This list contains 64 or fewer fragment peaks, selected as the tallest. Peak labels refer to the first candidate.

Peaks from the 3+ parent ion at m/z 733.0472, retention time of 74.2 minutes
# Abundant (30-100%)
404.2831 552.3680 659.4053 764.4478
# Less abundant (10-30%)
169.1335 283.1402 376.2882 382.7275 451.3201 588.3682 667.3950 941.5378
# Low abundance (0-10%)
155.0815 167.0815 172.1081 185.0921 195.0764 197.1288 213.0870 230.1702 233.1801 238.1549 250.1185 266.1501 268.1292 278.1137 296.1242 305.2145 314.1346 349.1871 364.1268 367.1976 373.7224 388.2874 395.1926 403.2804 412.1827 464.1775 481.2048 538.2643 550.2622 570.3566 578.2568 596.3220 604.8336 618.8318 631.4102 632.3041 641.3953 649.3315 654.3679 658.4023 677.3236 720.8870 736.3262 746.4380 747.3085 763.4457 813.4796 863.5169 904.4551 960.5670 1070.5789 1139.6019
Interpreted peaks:
155.0815 → internal PG
167.0815 → internal PS-H2O
169.1335 → internal PV-CO
185.0921 → internal PS
197.1288 → internal PV
213.0870 → internal PD
283.1402 → internal PGQ
296.1242 → internal PDT-H2O
305.2145 → cleaved tag
314.1346 → internal PDT
364.1268 → internal S(+79.97)PV
373.7224 → y4-H2O²⁺
376.2882 → a1
382.7275 → y4²⁺
404.2831 → b1
412.1827 → internal PGQE
451.3201 → y1
538.2643 → internal PSAPGQ
552.3680 → y2
570.3566 → b3-H2O
588.3682 → b3
631.4102 → a4
641.3953 → b4-H2O
659.4053 → b4
667.3950 → y3
720.8870 → y11-H3PO4²⁺
746.4380 → y4-H2O
764.4478 → y4
813.4796 → b6
863.5169 → y5
941.5378 → b7
960.5670 → y6
1070.5789 → b8
1139.6019 → b9-H3PO4
Leading candidate: (+304.21)-VPSAPGQES(+79.97)PVPDTK(+304.21), very high
Mods: a TMTpro tag on the N-terminus, phosphorylation on S9 and a TMTpro tag on K15; Formula: C81[13C]14H156N19[15N]4O33P; Calculated mass: 2196.1325 Da; Error: -5.8 ppm; Intensity explained: 80%; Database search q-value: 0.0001; Species: Mus musculus; Neutral mass: 2196.120 Da; Residues whose order the peaks leave open: P2-S3, P5-G6

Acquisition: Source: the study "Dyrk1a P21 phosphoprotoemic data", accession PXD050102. In terms of species, the sample is from Mus musculus. The study characterises knock-in mice carrying a human autism-linked Dyrk1a frameshift mutation (I48K) and tests whether early chronic lithium treatment rescues their phenotypes. Whole-brain phospho-proteomes were compared between wild-type and mutant mice, vehicle- or lithium-treated, at postnatal day 21. Only two fraction runs are deposited, so each run likely holds several conditions. Conditions of this sample: material: whole brain; time: postnatal day 21; extract: phosphopeptide immunoaffinity enrichment. The sample was digested using trypsin. Instrument used: Orbitrap Fusion. Fragmentation used: HCD.